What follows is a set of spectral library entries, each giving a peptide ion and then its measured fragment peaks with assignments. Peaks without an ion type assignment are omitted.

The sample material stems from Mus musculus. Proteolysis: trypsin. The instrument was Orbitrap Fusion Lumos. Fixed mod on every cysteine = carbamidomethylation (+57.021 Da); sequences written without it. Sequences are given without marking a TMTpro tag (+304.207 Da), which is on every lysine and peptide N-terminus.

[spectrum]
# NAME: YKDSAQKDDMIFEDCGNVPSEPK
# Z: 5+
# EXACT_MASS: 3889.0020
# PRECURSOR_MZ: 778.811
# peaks
<p m="1105.120" h="6.5"/> "b11++ isotope"
<p m="1104.619" h="3.9"/> "b11++"
<p m="1048.084" h="4.5"/> "b10++"
<p m="1015.613" h="3.8"/> "b3+"
<p m="982.551" h="7.5"/> "b9++"
<p m="977.830" h="9.5"/> "b17+++ isotope"
<p m="977.497" h="4.8"/> "b17+++"
<p m="939.817" h="5.9"/> "b16+++ isotope"
<p m="939.478" h="3.1"/> "b16+++"
<p m="867.136" h="9.4"/> "b14+++"
<p m="861.504" h="50.3"/> "y5+"
<p m="844.484" h="2.7"/> "y5-NH3+"
<p m="843.495" h="3.3"/> "y5-H2O+"
<p m="829.121" h="10.2"/> "b13+++ isotope"
<p m="828.791" h="5.3"/> "b13+++"
<p m="786.104" h="17.9"/> "b12+++ isotope"
<p m="785.772" h="9.0"/> "b12+++"
<p m="764.450" h="16.6"/> "y4+"
<p m="736.747" h="34.1"/> "b11+++"
<p m="699.052" h="45.1"/> "b10+++"
<p m="677.416" h="6.1"/> "y3+"
<p m="659.407" h="6.2"/> "y3-H2O+"
<p m="655.372" h="36.4"/> "b9+++"
<p m="651.373" h="3.2"/> "b6++"
<p m="617.031" h="9.0"/> "b8+++"
<p m="587.342" h="6.0"/> "b5++"
<p m="578.686" h="4.2"/> "b7+++"
<p m="551.828" h="3.9"/> "b4++"
<p m="548.375" h="100.0"/> "y2+"
<p m="508.311" h="10.9"/> "b3++"
<p m="468.280" h="2.9"/> "b1+"
<p m="451.323" h="22.9"/> "y1+"
<p m="431.256" h="16.9"/> "y5++"
<p m="392.149" h="3.1"/> "int. FED"
<p m="332.103" h="6.1"/> "int. CGN"
<p m="330.209" h="3.0"/> "y3-H2O++"
<p m="314.136" h="10.5"/> "int. PSE"
<p m="305.216" h="8.6"/> "intact tag"
<p m="296.126" h="16.2"/> "int. PSE-H2O"
<p m="277.120" h="3.8"/> "int. FE"
<p m="276.066" h="4.1"/> "int. DC"
<p m="274.692" h="16.9"/> "y2++"
<p m="218.060" h="2.6"/> "int. CG"
<p m="217.082" h="2.8"/> "int. SE"
<p m="185.093" h="10.0"/> "int. PS"
<p m="172.073" h="2.3"/> "int. GN"
<p m="167.082" h="15.7"/> "int. PS-H2O"
<p m="157.098" h="7.9"/> "int. PS-CO"
<p m="120.081" h="19.7"/> "imm. F"
<p m="102.056" h="3.2"/> "imm. E"
Certainty: 0.99

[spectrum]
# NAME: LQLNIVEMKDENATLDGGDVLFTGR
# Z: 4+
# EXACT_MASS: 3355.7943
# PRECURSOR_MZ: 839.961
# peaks
<p m="1321.694" h="3.8"/> "y13+"
<p m="1250.645" h="9.1"/> "y12+"
<p m="1245.714" h="3.1"/> "b8+"
<p m="1149.591" h="15.4"/> "y11+"
<p m="1122.077" h="3.6"/> "y18++"
<p m="1114.689" h="5.2"/> "b7+"
<p m="1036.511" h="45.4"/> "y10+"
<p m="985.647" h="6.2"/> "b6+"
<p m="921.483" h="52.5"/> "y9+"
<p m="897.031" h="6.7"/> "b10++"
<p m="886.574" h="32.7"/> "b5+"
<p m="864.461" h="10.2"/> "y8+"
<p m="858.577" h="4.7"/> "a5+"
<p m="808.424" h="13.7"/> "int. EMKD"
<p m="807.430" h="7.7"/> "y7+"
<p m="791.424" h="4.6"/> "int. KDEN"
<p m="790.409" h="3.1"/> "y7-NH3+"
<p m="773.487" h="100.0"/> "b4+"
<p m="745.494" h="5.2"/> "a4+"
<p m="692.411" h="33.0"/> "y6+"
<p m="679.382" h="7.5"/> "int. MKD"
<p m="677.386" h="3.4"/> "int. KDE"
<p m="675.394" h="5.3"/> "y6-NH3+"
<p m="659.444" h="40.7"/> "b3+"
<p m="631.450" h="2.8"/> "a3+"
<p m="593.344" h="22.0"/> "y5+"
<p m="546.359" h="64.4"/> "b2+"
<p m="518.367" h="3.1"/> "a2+"
<p m="480.257" h="19.2"/> "y4+"
<p m="463.228" h="3.2"/> "y4-NH3+"
<p m="418.301" h="29.7"/> "b1+"
<p m="390.306" h="3.9"/> "a1+"
<p m="359.124" h="2.6"/> "int. DEN"
<p m="345.107" h="4.8"/> "int. DGGD"
<p m="333.191" h="8.0"/> "y3+"
<p m="316.162" h="5.3"/> "y3-NH3+"
<p m="305.215" h="13.5"/> "intact tag"
<p m="245.077" h="3.3"/> "int. DE"
<p m="232.142" h="5.9"/> "y2+"
<p m="229.120" h="6.9"/> "int. VE"
<p m="228.136" h="13.6"/> "int. LN"
<p m="215.114" h="2.9"/> "y2-NH3+"
<p m="213.160" h="2.8"/> "int. IV"
<p m="201.124" h="4.4"/> "int. VE-CO"
<p m="200.141" h="4.6"/> "int. LN-CO"
<p m="185.165" h="4.5"/> "int. IV-CO"
<p m="175.120" h="6.5"/> "y1+"
<p m="158.093" h="5.4"/> "y1-NH3+"
<p m="120.081" h="2.8"/> "imm. F"
<p m="104.054" h="3.0"/> "imm. M"
<p m="102.056" h="2.7"/> "imm. E"
<p m="101.072" h="4.2"/> "imm. Q"
Certainty: 0.99